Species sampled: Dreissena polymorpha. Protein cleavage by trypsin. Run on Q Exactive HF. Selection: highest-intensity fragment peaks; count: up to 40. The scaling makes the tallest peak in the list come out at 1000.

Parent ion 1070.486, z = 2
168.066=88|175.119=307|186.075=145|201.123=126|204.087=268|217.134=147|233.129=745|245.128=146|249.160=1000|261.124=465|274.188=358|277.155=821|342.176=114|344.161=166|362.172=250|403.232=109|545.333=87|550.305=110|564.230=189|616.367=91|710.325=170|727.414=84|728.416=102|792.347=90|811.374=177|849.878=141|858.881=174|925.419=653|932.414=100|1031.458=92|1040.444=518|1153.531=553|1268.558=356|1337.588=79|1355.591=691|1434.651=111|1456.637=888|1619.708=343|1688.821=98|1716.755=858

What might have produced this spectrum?
LYFPYTSDLDNTC(+57.02)FEVR, 99%

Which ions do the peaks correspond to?
175.119 (y1), 274.188 (y2), 403.232 (y3), 710.325 (y5), 811.374 (y6), 925.419 (y7), 1040.444 (y8), 1153.531 (y9), 1268.558 (y10), 1355.591 (y11), 1456.637 (y12), 1619.708 (y13), 1716.755 (y14), 858.881 (y14(2+)), 932.414 (y15(2+)), 277.155 (b2), 1337.588 (y11-H2O), 849.878 (y14-H2O(2+)), 249.160 (a2), 217.134 (int(FP-CO)), 233.129 (int(PY-CO)), 245.128 (int(FP)), 261.124 (int(PY)), 344.161 (int(PYT-H2O)), 362.172 (int(PYT)), 564.230 (int(PYTSD))

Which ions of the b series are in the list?
b2.

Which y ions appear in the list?
y1, y2, y3, y5, y6, y7, y8, y9, y10, y11, y12, y13, y14 and y15.